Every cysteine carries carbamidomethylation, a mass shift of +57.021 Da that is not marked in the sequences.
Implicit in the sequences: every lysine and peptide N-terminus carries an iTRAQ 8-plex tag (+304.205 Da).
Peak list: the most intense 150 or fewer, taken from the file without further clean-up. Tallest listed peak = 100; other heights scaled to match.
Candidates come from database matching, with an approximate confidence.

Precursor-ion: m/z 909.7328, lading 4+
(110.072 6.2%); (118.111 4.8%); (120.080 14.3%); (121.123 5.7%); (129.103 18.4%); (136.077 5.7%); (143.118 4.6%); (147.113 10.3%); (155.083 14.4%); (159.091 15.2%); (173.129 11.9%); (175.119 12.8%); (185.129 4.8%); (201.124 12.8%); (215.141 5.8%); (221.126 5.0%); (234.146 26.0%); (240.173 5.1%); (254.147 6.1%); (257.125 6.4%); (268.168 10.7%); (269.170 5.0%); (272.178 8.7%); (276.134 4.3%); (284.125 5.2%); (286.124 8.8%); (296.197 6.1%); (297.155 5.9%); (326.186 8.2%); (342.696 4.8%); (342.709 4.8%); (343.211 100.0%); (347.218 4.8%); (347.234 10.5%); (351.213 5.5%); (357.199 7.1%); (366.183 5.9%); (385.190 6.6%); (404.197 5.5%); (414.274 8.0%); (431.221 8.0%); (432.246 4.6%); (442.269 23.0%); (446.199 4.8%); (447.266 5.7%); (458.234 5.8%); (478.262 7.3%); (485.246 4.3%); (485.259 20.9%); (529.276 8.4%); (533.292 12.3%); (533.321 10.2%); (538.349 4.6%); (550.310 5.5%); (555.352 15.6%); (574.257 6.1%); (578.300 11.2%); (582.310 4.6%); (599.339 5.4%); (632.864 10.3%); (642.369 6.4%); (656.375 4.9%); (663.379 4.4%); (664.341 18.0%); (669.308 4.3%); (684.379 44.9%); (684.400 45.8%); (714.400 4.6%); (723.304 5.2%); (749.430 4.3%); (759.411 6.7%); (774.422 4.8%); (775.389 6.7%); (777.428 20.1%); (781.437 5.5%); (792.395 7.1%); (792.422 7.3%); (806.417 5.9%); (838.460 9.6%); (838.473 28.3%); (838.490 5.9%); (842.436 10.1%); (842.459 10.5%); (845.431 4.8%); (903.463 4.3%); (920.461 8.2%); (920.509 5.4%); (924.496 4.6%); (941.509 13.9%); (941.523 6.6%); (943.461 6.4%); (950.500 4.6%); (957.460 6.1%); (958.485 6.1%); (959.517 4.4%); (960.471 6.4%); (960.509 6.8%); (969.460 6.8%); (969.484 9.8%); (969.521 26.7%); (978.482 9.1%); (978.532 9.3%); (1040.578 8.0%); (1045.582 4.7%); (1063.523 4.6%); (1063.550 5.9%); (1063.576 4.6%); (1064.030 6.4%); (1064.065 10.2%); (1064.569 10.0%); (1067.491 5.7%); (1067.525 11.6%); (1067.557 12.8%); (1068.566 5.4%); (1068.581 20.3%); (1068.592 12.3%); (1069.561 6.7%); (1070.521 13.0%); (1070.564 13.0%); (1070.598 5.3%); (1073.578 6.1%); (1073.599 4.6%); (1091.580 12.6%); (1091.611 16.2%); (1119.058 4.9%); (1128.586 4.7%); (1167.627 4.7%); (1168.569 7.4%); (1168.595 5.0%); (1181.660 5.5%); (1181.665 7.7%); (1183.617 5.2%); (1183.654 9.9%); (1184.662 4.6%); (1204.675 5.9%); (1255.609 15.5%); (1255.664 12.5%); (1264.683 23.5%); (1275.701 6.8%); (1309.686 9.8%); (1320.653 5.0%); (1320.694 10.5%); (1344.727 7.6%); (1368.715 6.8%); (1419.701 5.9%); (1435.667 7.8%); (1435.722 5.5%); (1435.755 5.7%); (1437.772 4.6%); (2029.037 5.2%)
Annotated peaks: {"175.119": "y_1+", "343.211": "y_3+", "458.234": "y_4+", "529.276": "y_5+", "642.369": "y_6+", "357.199": "y_7++", "842.436": "y_8+", "957.460": "y_9+", "1070.564": "y_10+", "1183.654": "y_11+", "1320.694": "y_12+", "1435.722": "y_13+", "2029.037": "y_18+", "1063.550": "y_19++", "442.269": "b_1+", "555.352": "b_2+", "684.400": "b_3+", "342.709": "b_3++", "781.437": "b_4+", "838.473": "b_5+", "969.521": "b_6+", "485.259": "b_6++", "1068.581": "b_7+", "1181.665": "b_8+", "326.186": "y_3-NH3+", "1119.058": "y_20-H2O++", "1168.595": "y_21-H2O++", "1419.701": "y_26-NH3++", "1264.683": "b_9-H2O+", "632.864": "b_9-H2O++", "414.274": "a_1+", "941.523": "a_6+", "268.168": "int PGI", "284.125": "int EPG", "286.124": "int PGM", "385.190": "int PGMV", "578.300": "int PGIYF", "110.072": "immonium H", "136.077": "immonium Y", "118.111": "reporter ion", "1184.662": "y_11+ isotope"}
Top candidate: HLEPGMVLTVEPGIYFIDHLLDEALADPAR (99%)
Mods: only the fixed ones | Molecular formula: C159[13C]7H259N40[15N]O48S | Monoisotopic mass: 3634.9012 Da | Precursor error: +0.2 ppm | Matched intensity: 38% | Backbone bonds with an ion: 22 of 29 | From protein: Xaa-Pro dipeptidase (PEPD, A0ABI7X4S9) | Residues the ladder does not order: T9-E11, G13-I17, P28-A29

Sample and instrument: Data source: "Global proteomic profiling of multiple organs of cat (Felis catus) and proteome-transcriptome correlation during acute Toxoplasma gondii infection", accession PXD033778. The biological source of the sample is Felis catus. Digest: trypsin. Spectrometer: TripleTOF 5600.